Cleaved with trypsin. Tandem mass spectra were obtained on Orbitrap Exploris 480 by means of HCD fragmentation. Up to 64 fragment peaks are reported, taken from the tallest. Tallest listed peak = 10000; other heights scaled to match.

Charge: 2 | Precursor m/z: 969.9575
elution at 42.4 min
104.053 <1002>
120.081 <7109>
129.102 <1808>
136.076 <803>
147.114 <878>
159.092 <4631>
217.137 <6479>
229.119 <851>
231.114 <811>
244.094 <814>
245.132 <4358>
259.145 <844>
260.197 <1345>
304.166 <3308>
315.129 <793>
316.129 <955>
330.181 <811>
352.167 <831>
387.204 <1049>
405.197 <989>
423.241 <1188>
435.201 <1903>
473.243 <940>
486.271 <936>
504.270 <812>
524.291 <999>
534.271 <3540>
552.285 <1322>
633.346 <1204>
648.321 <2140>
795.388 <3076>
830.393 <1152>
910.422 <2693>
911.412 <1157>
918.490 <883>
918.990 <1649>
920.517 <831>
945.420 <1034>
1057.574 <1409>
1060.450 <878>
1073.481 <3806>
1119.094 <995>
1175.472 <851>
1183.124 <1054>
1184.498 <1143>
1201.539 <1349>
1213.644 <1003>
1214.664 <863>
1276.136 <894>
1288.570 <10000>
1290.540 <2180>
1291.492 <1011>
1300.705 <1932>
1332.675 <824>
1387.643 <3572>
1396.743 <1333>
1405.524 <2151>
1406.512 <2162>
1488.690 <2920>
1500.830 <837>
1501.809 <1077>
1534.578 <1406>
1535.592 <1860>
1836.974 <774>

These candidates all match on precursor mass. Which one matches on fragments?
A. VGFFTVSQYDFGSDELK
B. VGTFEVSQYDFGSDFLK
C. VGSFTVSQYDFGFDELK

Answer: A

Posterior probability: 0.90
Interpreted peaks:
ion	m/z
y1	147.114
y2	260.197
y4	504.270
y6	648.321
y7	795.388
y8	910.422
y9	1073.481
y10	1201.539
y11	1288.570
y12	1387.643
y13	1488.690
b3	304.166
b5	552.285
y16-H2O++	911.412
b5-H2O	534.271
b6-H2O	633.346
a2	129.102
a5	524.291
internal-GFF	352.167
Imm-F	120.081
Imm-Y	136.076
Another precursor seems to contribute: MIIDAGASDVVYTASISGVHANFLGASLK, charge 3, m/z 969.84; its peaks: b2 245.132, b4 473.243, y9 920.517, y10 1057.574, y13 1300.705, y15 1500.830